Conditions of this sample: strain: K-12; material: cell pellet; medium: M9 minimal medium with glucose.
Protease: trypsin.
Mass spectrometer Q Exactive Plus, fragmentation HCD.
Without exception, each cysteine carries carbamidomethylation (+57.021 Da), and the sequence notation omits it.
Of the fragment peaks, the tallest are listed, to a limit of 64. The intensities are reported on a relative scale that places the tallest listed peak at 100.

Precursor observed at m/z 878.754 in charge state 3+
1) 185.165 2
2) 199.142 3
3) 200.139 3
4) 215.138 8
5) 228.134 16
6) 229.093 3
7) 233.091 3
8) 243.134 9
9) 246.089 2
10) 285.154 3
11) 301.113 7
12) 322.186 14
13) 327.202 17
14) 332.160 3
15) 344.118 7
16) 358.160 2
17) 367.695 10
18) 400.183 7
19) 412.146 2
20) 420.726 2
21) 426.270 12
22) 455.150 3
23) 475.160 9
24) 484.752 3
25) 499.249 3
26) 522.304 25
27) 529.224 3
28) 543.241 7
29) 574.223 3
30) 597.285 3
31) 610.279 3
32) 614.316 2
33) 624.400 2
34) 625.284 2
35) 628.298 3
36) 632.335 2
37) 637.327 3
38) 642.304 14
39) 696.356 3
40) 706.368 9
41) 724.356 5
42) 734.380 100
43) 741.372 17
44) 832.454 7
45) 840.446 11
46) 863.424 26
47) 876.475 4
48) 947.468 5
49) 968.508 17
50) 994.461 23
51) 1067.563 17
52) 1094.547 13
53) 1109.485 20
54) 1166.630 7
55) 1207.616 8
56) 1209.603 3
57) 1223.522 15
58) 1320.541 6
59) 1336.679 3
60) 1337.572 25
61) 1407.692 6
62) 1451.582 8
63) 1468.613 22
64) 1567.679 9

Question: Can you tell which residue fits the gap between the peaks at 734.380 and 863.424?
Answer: The residue matching the gap of 129.044 is glutamate (E), residue mass 129.043.

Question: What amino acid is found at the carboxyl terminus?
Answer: It is arginine (R).

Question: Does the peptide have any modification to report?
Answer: No modifications to list.

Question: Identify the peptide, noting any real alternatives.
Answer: LEDGQVVVQVVMNNDMEPDSIFR - firm

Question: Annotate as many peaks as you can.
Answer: 322.186 [y(2)]; 522.304 [y(4)]; 637.327 [y(5)]; 734.380 [y(6)]; 367.695 [y(6)²⁺]; 863.424 [y(7)]; 994.461 [y(8)]; 1109.485 [y(9)]; 1223.522 [y(10)]; 1337.572 [y(11)]; 1468.613 [y(12)]; 1567.679 [y(13)]; 243.134 [b(2)]; 358.160 [b(3)]; 543.241 [b(5)]; 642.304 [b(6)]; 741.372 [b(7)]; 840.446 [b(8)]; 968.508 [b(9)]; 1067.563 [b(10)]; 1166.630 [b(11)]; 1320.541 [y(11)-NH3]; 1451.582 [y(12)-NH3]; 625.284 [b(6)-NH3]; 724.356 [b(7)-NH3]; 215.138 [a(2)]; 614.316 [a(6)]; 199.142 [internal VV]; 200.139 [internal QV-CO]; 228.134 [internal QV]; 229.093 [internal NN]; 246.089 [internal MN]; 285.154 [internal GQV]; 301.113 [internal DGQ]; 327.202 [internal QVV]; 344.118 [internal NND]; 400.183 [internal DGQV]; 426.270 [internal QVVV]; 475.160 [internal MNND]

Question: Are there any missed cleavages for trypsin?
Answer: The peptide contains none.